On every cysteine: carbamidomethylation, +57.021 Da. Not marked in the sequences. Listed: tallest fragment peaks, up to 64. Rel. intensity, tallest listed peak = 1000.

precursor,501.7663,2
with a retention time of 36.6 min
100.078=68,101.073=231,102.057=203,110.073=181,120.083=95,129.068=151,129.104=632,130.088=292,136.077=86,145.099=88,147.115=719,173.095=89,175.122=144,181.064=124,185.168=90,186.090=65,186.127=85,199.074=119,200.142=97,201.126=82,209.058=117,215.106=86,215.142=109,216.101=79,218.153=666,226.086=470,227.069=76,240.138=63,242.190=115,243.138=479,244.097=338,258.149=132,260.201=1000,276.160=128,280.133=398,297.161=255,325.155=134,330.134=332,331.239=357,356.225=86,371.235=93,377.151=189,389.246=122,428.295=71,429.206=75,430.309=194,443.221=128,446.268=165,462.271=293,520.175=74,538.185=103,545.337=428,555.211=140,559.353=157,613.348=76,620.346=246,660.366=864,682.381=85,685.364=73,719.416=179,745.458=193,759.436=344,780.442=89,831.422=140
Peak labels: 102.057: a1, 129.104: y1-H2O, 130.088: y1-NH3, 147.115: y1, 200.142: y2-H2O, 201.126: y2-NH3, 216.101: a2, 218.153: y2, 226.086: b2-H2O, 227.069: b2-NH3, 244.097: b2, 325.155: b3-H2O, 330.134: int. VDD, 331.239: y3, 429.206: int. VDDV, 430.309: y4, 443.221: int. DDVI, 545.337: y5, 555.211: b5-H2O, 660.366: y6, 759.436: y7
Peptide call: ENVDDVIAK, 99%
Modified residues: none
Monoisotopic mass: 1001.5029 Da
Precursor mass error: +15.1 ppm
Share of listed intensity explained: 49%
Precursor neutral mass: 1001.518 Da
Order not fixed by the main ion series: E1-N2

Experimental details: Recorded for this sample: material: bacterial cells; medium: meat simulation medium; time: exponential growth phase. Protein cleavage by trypsin. Peptides were fragmented with HCD and the spectra were recorded on Q Exactive HF-X.